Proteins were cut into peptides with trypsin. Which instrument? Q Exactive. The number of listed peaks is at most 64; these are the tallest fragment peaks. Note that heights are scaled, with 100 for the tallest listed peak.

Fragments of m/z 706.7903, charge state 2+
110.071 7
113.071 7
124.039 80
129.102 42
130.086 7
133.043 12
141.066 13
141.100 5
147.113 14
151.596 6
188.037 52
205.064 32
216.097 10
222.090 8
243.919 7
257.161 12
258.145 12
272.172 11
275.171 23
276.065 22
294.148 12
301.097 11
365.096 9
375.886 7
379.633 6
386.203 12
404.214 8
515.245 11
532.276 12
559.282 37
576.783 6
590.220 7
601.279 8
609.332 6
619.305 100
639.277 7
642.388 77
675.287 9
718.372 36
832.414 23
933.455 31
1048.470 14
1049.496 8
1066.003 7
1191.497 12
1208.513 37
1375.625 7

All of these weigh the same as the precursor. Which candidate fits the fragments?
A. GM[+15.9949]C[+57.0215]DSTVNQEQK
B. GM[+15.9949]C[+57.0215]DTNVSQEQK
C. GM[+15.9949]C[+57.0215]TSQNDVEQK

Selected: B, GM[+15.9949]C[+57.0215]DTNVSQEQK.

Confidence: very high
Labelled peaks:
619.305  y5
129.102  y1-18
1208.513  y10
718.372  y6
205.064  b2
933.455  y8
275.171  y2
832.414  y7
276.065  internal C[+57.0215]D
147.113  y1
141.066  b2-64
532.276  y4
386.203  y3-18
133.043  imm C(cam)
258.145  y2-17
1191.497  y10-17
257.161  y2-18
515.245  y4-17
301.097  b3-64
216.097  internal TN
365.096  b3
404.214  y3
130.086  y1-17